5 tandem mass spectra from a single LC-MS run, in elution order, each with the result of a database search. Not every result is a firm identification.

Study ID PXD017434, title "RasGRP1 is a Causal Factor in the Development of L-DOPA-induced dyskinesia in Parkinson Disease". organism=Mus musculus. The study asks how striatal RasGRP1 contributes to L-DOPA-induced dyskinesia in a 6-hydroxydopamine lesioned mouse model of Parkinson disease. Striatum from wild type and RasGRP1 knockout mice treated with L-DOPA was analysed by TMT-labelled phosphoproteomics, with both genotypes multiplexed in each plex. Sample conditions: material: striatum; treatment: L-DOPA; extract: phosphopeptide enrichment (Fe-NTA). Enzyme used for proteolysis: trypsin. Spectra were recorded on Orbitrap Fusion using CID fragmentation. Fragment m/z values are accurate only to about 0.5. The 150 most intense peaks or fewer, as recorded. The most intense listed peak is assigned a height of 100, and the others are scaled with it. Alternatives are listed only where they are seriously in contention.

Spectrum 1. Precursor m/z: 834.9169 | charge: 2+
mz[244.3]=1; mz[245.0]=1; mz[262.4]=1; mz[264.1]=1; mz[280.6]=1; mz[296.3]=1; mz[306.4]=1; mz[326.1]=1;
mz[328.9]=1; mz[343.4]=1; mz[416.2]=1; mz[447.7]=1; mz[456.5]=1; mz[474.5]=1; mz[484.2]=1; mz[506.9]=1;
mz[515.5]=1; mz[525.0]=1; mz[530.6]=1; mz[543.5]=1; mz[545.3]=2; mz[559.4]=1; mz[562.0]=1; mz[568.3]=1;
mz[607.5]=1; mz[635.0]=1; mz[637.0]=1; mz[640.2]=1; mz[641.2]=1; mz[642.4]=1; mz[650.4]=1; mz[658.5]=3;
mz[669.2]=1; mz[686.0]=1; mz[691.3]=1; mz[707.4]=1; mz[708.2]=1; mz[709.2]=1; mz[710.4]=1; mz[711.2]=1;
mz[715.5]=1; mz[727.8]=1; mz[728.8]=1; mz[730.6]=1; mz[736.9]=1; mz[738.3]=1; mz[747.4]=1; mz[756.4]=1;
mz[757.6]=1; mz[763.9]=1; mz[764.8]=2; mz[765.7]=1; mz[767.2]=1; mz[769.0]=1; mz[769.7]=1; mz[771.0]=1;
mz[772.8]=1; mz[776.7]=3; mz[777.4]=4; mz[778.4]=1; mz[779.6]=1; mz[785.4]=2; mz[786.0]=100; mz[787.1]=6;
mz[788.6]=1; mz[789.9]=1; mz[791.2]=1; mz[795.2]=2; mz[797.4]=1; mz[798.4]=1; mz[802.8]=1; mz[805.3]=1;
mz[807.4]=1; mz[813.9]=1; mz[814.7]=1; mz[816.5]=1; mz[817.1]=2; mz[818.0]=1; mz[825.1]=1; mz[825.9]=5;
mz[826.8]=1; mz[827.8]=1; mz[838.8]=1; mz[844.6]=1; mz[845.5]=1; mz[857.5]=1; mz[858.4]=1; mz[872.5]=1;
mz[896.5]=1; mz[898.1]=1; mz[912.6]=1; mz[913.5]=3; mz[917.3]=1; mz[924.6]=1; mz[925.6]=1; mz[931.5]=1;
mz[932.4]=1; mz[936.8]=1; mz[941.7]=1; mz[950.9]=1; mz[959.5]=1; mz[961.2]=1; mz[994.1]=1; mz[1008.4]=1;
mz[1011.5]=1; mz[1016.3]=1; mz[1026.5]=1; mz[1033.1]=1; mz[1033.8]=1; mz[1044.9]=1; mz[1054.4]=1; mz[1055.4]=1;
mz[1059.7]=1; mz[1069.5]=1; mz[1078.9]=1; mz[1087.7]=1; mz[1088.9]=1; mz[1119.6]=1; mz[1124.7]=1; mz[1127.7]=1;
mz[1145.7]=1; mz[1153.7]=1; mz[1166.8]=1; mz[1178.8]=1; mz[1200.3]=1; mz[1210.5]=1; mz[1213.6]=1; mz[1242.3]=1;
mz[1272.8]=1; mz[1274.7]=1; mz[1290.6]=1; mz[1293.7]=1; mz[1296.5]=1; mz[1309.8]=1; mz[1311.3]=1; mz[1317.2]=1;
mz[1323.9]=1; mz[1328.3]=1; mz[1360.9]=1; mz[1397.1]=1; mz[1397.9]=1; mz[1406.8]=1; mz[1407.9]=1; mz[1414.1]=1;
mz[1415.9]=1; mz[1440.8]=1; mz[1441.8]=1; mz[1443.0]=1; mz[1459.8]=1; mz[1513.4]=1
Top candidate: (+229.16)-QGSGRES(+79.97)PSLVSR
Reliability: about even
Competing matches: (+229.16)-QGS(+79.97)GRESPSLVSR (less likely)
Positional isomers that this scan does not fully resolve.
Peak annotations, assuming the first:
y6: 658.5
b7-H3PO4: 913.5
precursor-H3PO4^2: 786.0
precursor-H2O^2: 825.9

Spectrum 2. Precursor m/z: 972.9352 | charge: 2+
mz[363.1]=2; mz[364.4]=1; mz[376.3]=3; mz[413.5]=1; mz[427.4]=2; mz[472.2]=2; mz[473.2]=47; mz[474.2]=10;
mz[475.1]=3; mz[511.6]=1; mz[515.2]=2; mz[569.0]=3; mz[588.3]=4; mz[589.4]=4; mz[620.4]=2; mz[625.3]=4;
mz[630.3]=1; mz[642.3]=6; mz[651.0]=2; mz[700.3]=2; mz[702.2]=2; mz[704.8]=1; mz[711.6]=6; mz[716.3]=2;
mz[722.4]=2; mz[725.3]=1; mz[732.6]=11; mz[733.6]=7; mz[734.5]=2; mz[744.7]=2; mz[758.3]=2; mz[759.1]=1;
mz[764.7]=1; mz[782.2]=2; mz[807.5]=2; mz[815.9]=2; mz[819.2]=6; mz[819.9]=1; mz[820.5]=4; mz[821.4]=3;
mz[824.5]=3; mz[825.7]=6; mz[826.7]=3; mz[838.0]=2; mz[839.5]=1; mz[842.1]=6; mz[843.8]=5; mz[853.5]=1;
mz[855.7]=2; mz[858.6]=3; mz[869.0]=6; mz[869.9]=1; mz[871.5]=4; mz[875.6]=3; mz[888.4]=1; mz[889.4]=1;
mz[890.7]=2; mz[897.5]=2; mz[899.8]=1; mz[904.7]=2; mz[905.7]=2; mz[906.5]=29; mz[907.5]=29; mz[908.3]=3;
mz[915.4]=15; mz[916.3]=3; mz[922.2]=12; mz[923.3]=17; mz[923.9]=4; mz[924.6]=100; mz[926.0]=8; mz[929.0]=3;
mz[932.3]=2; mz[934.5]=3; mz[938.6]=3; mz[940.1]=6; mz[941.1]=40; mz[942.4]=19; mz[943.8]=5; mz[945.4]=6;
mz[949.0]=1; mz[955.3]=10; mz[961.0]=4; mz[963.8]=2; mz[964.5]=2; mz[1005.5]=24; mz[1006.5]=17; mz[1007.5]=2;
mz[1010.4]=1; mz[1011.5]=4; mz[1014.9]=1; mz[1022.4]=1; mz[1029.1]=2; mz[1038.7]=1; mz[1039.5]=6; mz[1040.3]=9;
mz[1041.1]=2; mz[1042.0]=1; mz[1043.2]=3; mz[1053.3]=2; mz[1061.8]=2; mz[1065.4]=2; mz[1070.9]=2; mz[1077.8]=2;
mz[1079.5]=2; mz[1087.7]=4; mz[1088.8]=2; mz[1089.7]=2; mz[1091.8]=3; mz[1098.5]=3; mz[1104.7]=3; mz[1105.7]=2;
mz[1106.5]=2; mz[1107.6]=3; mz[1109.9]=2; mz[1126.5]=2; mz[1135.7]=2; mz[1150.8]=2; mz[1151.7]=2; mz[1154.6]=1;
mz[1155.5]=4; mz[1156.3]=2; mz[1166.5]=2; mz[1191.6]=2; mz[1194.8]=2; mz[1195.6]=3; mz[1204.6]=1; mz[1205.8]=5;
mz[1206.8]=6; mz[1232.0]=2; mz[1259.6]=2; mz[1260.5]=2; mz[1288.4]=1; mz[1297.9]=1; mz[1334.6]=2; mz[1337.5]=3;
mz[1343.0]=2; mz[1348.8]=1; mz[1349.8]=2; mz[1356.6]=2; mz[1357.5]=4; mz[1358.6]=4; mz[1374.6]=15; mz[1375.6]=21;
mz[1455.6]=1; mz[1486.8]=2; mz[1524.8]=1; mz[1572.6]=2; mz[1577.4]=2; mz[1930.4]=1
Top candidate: (+42.01)-SEGES(+79.97)QTVVSSGSDPK(+229.16)
Reliability: more likely than not
Competing matches: (+42.01)-S(+79.97)EGESQTVVSSGSDPK(+229.16) (less likely)
Positional isomers that this scan does not fully resolve.
Peak annotations, assuming the first:
y1 +K(+229.16): 376.3
y2 +P: 473.2
y3 +D: 588.3
y5 +GS: 732.6
y6 +S: 819.2
y7 +S: 906.5
y8 +V: 1005.5
y9 +V: 1104.7
y10 +T: 1205.8
y14^2: 843.8
b8: 940.1
b9 +V: 1039.5
b13: 1357.5
b6-H3PO4: 642.3
b8-H2O: 922.2
b8-NH3: 923.3
b9-H3PO4: 941.1
b14-H3PO4: 1374.6
a10: 1098.5
y2+i: 474.2
y5+i: 733.6
y8+i: 1006.5
y9+i: 1105.7
b13+i: 1358.6

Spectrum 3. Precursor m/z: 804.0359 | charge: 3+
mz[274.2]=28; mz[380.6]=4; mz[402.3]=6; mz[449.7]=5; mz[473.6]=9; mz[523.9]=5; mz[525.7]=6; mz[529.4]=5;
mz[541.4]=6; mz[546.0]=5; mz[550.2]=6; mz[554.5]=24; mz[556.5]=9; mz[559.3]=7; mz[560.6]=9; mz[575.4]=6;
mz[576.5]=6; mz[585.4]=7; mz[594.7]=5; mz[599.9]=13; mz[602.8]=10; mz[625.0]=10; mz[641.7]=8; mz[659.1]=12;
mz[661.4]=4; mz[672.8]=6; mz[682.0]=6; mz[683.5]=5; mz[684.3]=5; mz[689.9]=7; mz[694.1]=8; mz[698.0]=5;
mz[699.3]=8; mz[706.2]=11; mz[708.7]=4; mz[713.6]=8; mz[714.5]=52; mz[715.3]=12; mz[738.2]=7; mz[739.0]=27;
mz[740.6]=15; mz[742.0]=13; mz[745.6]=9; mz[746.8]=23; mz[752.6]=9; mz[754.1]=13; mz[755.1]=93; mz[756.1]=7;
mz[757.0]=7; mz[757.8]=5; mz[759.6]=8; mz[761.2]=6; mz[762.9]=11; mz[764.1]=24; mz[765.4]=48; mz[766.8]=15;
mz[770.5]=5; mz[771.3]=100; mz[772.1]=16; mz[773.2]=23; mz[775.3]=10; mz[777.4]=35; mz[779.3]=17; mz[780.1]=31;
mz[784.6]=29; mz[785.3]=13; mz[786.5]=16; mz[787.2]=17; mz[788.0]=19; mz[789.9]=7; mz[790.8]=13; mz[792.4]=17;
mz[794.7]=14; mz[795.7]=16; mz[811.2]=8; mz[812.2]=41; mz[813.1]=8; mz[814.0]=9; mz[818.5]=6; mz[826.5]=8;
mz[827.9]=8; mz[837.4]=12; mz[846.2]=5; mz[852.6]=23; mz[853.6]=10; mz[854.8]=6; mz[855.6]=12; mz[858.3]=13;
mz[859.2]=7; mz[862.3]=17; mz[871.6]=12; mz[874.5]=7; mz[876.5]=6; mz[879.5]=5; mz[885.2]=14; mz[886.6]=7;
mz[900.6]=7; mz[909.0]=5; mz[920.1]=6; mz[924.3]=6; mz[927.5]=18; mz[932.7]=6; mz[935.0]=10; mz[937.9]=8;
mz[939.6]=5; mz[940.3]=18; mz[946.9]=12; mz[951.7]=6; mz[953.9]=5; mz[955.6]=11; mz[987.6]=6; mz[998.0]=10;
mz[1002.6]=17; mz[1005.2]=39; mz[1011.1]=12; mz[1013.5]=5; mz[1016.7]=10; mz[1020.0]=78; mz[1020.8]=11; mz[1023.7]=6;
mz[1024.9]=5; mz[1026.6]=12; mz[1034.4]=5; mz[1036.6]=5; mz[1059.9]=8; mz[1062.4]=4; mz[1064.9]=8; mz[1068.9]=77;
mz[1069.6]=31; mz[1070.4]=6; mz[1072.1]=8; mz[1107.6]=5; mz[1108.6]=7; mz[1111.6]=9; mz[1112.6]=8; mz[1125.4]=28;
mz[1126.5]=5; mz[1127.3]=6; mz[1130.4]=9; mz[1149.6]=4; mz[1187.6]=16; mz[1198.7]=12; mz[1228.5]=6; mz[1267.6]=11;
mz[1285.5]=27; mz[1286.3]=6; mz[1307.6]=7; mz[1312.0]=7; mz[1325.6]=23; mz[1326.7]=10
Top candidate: (+229.16)-SS(+79.97)QSLPSDSSPQLQQEQPTG
Reliability: about even
Competing matches: (+229.16)-S(+79.97)SQSLPSDSSPQLQQEQPTG (less likely)
Positional isomers that this scan does not fully resolve.
Peak annotations, assuming the first:
y3 +PTG: 274.2
y6 +QEQ: 659.1
y7 +Q: 787.2
y10 +PQL: 1125.4
b4: 699.3
b8: 1111.6
b10 +SS: 1285.5
b15^2: 940.3
b16^2 +E: 1005.2
b17^2 +Q: 1068.9
b5-H3PO4: 714.5
b8-H3PO4: 1013.5
b10-H3PO4: 1187.6
b17-H3PO4^2: 1020.0
b5 or b13^2: 812.2
precursor-H3PO4^3: 771.3
b5-H3PO4+i: 715.3
b8+i: 1112.6
y10+i: 1126.5
b10+i: 1286.3

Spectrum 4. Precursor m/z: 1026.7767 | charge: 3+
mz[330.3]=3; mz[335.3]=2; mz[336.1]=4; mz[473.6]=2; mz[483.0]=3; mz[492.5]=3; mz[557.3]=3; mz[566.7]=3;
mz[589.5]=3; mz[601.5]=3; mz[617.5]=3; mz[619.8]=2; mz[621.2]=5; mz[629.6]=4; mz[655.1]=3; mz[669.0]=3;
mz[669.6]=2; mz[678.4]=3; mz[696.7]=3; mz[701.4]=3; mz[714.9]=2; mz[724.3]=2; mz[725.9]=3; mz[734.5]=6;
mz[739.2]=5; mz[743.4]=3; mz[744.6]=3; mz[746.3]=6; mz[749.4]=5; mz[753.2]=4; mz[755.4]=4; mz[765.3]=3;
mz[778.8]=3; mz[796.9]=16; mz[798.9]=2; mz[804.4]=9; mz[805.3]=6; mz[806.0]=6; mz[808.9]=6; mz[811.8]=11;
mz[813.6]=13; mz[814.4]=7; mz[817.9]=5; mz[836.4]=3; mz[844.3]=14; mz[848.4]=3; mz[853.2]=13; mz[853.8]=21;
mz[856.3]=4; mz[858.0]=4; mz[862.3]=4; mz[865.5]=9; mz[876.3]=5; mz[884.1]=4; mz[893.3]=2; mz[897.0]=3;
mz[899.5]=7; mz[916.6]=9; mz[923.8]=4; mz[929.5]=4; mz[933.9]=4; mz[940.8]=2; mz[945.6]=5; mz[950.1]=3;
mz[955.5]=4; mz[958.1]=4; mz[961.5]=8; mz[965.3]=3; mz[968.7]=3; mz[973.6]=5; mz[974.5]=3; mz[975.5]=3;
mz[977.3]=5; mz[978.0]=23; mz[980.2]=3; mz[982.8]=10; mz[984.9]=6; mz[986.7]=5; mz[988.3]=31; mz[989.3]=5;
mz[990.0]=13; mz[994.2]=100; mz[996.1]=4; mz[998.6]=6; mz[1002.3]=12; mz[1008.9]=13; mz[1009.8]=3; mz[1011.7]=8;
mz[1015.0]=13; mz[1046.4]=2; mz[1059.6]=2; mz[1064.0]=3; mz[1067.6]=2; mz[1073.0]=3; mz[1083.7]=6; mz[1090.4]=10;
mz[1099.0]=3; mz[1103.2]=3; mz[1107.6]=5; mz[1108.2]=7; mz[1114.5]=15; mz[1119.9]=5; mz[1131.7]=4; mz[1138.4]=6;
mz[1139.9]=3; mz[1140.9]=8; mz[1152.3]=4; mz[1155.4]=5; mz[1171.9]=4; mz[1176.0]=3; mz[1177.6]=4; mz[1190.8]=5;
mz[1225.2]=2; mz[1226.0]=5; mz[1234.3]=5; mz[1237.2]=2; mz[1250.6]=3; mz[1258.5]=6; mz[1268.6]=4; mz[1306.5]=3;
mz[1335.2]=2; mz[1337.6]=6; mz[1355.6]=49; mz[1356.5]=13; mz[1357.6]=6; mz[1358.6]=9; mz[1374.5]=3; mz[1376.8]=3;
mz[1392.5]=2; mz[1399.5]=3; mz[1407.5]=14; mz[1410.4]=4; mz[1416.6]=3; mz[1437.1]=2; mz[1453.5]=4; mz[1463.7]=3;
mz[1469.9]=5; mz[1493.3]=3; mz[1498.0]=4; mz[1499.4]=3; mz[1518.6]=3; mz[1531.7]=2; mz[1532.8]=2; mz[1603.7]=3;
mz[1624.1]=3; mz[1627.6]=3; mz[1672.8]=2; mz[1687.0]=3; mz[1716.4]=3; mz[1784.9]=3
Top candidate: (+229.16)-SRTLSQSS(+79.97)ESGT(+79.97)LPSGPPGHTMEVSC(+57.02)
Reliability: less likely
Competing matches: (+229.16)-S(+79.97)RTLSQSSESGT(+79.97)LPSGPPGHTMEVSC(+57.02) (less likely); (+229.16)-SRTLSQSS(+79.97)ES(+79.97)GTLPSGPPGHTMEVSC(+57.02) (less likely); (+229.16)-SRTLSQS(+79.97)SESGT(+79.97)LPSGPPGHTMEVSC(+57.02) (less likely)
Positional isomers that this scan does not fully resolve.
Peak annotations, assuming the first:
y10: 1114.5
y12 +SG: 1258.5
y13 +P: 1355.6
b24^2: 1407.5
b12-H2O^2: 796.9
b13-H3PO4^2: 813.6
b19-H3PO4^2: 1059.6
y16^2 or b13-H2O^2: 853.8
b17-H3PO4^2 or b16^2: 982.8
precursor-H3PO4^3: 994.2
y13+i: 1356.5

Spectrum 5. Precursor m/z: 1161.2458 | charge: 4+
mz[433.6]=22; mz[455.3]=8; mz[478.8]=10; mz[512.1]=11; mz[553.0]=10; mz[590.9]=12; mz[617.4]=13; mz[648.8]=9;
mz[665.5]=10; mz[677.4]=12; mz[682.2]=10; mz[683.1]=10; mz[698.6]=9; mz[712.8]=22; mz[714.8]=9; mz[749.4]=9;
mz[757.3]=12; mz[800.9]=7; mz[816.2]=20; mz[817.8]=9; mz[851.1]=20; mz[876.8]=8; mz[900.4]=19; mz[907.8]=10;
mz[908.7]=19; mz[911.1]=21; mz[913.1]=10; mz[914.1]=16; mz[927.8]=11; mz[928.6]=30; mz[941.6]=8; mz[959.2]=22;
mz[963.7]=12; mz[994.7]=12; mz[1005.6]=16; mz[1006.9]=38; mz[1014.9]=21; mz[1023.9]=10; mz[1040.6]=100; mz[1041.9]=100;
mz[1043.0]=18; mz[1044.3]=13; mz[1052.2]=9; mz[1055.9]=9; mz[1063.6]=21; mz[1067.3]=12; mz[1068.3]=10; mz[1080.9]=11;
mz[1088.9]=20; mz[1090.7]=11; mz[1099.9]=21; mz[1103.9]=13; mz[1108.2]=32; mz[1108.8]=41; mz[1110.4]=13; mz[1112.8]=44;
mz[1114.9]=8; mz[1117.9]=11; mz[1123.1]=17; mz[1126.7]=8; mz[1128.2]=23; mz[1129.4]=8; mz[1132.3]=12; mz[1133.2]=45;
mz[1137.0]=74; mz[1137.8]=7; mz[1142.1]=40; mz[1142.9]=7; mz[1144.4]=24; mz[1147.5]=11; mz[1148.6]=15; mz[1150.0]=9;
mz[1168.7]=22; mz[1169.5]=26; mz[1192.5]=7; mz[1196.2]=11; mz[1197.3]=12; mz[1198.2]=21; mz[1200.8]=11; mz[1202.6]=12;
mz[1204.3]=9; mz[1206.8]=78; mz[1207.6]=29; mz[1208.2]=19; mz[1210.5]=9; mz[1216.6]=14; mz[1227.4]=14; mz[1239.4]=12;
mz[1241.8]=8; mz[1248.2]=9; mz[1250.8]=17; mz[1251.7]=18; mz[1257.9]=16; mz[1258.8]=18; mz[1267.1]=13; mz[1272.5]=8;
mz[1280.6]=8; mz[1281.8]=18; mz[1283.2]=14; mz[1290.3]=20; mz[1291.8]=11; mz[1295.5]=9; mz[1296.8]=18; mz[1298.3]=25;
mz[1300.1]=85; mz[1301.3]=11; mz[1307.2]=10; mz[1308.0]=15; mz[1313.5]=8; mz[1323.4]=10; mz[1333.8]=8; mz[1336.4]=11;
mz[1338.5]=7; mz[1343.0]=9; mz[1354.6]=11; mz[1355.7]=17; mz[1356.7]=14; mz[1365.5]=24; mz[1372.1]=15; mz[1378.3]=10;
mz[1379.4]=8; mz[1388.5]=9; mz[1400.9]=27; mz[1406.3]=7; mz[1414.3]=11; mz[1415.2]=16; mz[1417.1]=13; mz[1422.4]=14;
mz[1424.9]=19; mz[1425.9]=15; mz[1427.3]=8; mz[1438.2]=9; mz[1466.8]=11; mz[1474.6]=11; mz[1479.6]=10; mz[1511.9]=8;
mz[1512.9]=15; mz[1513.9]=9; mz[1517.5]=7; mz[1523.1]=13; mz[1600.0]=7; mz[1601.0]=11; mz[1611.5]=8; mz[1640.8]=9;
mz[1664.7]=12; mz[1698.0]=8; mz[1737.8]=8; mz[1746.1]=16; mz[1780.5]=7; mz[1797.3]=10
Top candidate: (+229.16)-FTGYQTIQQQSSSETEGEGGNTADAS(+79.97)S(+79.97)EEEGDRVEDGK(+229.16)
Reliability: about even
Competing matches: (+229.16)-FTGYQTIQQQSSSETEGEGGNT(+79.97)ADASS(+79.97)EEEGDRVEDGK(+229.16) (less likely); (+229.16)-FTGYQTIQQQSSSETEGEGGNT(+79.97)ADAS(+79.97)SEEEGDRVEDGK(+229.16) (less likely)
Positional isomers that this scan does not fully resolve.
Peak annotations, assuming the first:
y2 +GK(+229.16): 433.6
y4 +ED: 677.4
y16^2: 1041.9
y20^2: 1206.8
y30^2: 1737.8
b7: 1040.6
b8 +Q: 1168.7
b9 +Q: 1296.8
b10 +Q: 1424.9
b11 +S: 1511.9
b22^2: 1280.6
y27-H3PO4^2: 1517.5
b28^2 or y12-H2O: 1640.8
precursor-H3PO4^4: 1137.0
b10+i: 1425.9